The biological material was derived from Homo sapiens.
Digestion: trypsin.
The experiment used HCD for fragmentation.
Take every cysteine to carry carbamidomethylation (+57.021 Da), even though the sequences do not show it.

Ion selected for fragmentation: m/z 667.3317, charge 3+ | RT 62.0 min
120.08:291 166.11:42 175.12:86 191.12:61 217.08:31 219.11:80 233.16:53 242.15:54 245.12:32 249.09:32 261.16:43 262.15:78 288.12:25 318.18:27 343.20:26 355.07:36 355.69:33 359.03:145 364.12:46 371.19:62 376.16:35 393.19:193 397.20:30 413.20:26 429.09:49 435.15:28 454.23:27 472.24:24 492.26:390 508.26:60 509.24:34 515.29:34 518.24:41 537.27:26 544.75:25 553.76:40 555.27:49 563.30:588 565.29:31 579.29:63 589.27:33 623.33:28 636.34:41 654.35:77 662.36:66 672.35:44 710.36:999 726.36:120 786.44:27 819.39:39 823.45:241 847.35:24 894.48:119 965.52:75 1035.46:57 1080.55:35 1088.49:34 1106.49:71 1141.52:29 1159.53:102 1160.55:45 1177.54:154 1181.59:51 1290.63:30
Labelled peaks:
710.36: y6
563.30: y5
492.26: y4
120.08: imm F
823.45: y7
393.19: y3
1177.54: b12
894.48: y8
1159.53: b12-18
175.12: y1
219.11: int(FA)
262.15: y2
654.35: b7-18
965.52: y9
1106.49: b11
371.19: b4
191.12: int(FA-28)
1035.46: b10
242.15: b3
233.16: int(IF-28)
1181.59: y11
555.27: b6-18
364.12: int(M(ox)TD)
672.35: b7
261.16: int(IF)
819.39: b8
376.16: y3-17
1080.55: y10
1088.49: b11-18
355.69: y6^2
249.09: int(M(ox)T)
245.12: y2-17
217.08: int(TD)
1290.63: b13
435.15: int(M(ox)TDA)
318.18: int(FAV)
454.23: b5-18
343.20: a4
288.12: int(TDA)
472.24: b5
Possible identities:
1) AGIETTVM(ox)TDAAIFAVMSR (prob. 0.99)
Theoretical neutral mass: 1998.9754 Da | Share of listed intensity explained: 81% | Backbone bonds with an ion: 15 of 18 | Source protein: Translation initiation factor eIF2B subunit beta (EIF2B2, P49770) | Precursor neutral mass: 1998.973 Da